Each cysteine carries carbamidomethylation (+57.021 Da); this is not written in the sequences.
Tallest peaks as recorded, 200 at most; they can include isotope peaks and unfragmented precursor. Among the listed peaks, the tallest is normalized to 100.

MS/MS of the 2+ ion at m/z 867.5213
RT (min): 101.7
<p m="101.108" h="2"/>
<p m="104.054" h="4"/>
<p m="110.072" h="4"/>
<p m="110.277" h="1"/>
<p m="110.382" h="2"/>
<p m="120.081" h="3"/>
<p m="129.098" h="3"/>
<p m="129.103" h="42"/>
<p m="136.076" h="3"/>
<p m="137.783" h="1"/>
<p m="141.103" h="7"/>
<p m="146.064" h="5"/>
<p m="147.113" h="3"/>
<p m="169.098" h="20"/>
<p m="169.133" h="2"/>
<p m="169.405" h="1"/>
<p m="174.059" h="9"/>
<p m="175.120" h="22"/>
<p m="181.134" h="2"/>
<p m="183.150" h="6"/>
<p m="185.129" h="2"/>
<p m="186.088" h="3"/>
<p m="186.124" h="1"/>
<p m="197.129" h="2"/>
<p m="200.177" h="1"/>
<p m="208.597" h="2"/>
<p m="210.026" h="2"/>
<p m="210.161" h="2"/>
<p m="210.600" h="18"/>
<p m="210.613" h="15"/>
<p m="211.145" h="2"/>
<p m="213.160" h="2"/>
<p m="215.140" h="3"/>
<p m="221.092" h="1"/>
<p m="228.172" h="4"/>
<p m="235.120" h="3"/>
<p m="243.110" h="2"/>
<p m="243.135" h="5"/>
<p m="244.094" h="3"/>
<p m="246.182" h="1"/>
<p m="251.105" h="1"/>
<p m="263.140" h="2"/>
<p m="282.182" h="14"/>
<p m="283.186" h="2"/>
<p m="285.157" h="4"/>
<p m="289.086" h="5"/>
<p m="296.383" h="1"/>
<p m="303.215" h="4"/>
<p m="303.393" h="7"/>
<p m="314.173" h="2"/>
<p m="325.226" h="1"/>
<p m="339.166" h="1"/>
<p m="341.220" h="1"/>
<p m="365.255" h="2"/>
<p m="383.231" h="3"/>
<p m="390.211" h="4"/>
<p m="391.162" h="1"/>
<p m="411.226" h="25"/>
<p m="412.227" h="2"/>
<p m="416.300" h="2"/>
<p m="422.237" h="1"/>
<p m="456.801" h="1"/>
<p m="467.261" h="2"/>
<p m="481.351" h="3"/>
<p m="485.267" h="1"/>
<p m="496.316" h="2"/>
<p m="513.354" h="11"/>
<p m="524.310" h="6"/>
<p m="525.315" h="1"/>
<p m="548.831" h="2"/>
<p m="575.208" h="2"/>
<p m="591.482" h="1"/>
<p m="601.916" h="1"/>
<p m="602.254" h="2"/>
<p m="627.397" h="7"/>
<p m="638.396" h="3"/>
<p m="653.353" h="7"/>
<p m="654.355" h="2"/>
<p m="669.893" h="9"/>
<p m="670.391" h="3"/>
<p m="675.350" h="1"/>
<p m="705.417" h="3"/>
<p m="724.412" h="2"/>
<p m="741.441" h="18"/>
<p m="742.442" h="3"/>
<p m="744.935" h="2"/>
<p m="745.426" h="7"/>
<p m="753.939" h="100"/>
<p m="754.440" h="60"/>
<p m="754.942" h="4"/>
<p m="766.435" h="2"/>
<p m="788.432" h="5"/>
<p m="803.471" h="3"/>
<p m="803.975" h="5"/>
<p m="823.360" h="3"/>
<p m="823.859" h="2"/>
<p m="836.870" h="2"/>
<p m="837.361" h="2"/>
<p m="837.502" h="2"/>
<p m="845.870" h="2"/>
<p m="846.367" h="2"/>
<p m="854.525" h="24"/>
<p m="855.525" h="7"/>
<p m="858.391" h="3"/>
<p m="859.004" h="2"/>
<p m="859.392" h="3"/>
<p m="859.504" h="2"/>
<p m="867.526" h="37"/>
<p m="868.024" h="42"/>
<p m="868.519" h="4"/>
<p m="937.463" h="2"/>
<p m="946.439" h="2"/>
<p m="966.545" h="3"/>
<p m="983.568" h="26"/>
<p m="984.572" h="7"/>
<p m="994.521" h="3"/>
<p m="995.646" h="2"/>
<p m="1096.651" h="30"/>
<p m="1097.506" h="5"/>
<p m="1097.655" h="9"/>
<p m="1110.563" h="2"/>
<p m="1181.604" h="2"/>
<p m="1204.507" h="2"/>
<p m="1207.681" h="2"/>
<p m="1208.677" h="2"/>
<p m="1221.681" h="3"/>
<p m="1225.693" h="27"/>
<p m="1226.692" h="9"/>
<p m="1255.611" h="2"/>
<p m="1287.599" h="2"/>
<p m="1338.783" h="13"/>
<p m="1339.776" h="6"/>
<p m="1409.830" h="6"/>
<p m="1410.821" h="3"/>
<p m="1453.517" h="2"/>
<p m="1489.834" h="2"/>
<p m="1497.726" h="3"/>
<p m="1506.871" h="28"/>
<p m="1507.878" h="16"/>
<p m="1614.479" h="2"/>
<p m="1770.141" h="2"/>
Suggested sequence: KVPALELELNNPIKR
Conf.: 99%
Modifications: none | Molecular formula: C78H136N22O22 | Precursor mass error: +4.7 ppm | Matched intensity: 74% | Measured neutral mass: 1733.028 Da | Residues the ladder does not order: none
Peak annotations:
175.120 y1
303.215 y2
416.300 y3
513.354 y4
627.397 y5
741.441 y6
854.525 y7
983.568 y8
1096.651 y9
548.831 y9++
1225.693 y10
1338.783 y11
669.893 y11++
1409.830 y12
705.417 y12++
1506.871 y13
753.939 y13++
803.471 y14++
228.172 b2
325.226 b3
638.396 b6
1221.681 b11
724.412 y6-NH3
837.502 y7-NH3
966.545 y8-NH3
1207.681 y10-H2O
1208.677 y10-NH3
1489.834 y13-NH3
744.935 y13-H2O++
745.426 y13-NH3++
210.161 b2-H2O
211.145 b2-NH3
101.108 a1
200.177 a2
859.004 parent-NH3++
867.526 parent++
141.103 int. PA-CO
169.098 int. PA
169.133 int. VP-CO
185.129 int. AL
197.129 int. VP
215.140 int. LE-CO
243.135 int. LE
282.182 int. PAL
314.173 int. ALE
411.226 int. PALE
485.267 int. LELE
524.310 int. PALEL
653.353 int. PALELE
283.186 int. PAL isotope
412.227 int. PALE isotope
525.315 int. PALEL isotope
654.355 int. PALELE isotope
670.391 y11++ isotope
742.442 y6 isotope
754.440 y13++ isotope
754.942 y13++ 2nd isotope
803.975 y14++ isotope
855.525 y7 isotope
859.504 parent-NH3++ isotope
868.024 parent++ isotope
868.519 parent++ 2nd isotope
984.572 y8 isotope
1097.655 y9 isotope
1226.692 y10 isotope
1339.776 y11 isotope
1507.878 y13 isotope

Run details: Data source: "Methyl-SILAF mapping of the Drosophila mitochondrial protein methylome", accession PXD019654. Source organism: Drosophila melanogaster. Digestion was done with trypsin. Dissociation method: HCD.